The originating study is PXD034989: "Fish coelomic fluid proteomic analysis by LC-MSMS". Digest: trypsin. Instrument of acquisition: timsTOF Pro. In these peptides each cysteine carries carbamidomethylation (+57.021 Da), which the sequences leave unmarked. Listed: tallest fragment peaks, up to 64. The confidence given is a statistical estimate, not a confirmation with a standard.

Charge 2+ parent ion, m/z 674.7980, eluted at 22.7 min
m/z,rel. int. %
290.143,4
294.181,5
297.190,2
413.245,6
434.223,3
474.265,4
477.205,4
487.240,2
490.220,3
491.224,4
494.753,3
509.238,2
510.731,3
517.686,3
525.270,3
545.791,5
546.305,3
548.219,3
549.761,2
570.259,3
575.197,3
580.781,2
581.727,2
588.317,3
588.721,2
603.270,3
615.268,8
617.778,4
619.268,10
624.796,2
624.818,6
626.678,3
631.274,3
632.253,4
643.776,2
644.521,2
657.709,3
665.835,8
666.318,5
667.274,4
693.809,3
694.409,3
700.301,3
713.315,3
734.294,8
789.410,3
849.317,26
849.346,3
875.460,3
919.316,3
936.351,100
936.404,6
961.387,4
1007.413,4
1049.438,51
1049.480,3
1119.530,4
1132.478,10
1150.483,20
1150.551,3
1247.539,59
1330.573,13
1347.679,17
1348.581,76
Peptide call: TPTLSDDEAEDR
Conf.: 0.99
Other candidates: none
Modified residues: none; Calculated mass: 1347.5790 Da; Share of listed intensity explained: 67%; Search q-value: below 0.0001; Stretches of unproven order: A9-E10, D11-R12
Fragment ions: 290.14 is y2; 490.22 is y4; 619.27 is y5; 734.29 is y6; 849.32 is y7; 936.35 is y8; 1049.44 is y9; 1150.48 is y10; 1247.54 is y11; 413.25 is b4; 919.32 is y8-NH3; 1132.48 is y10-H2O; 615.27 is y11-H2O^2; 1348.58 is precursor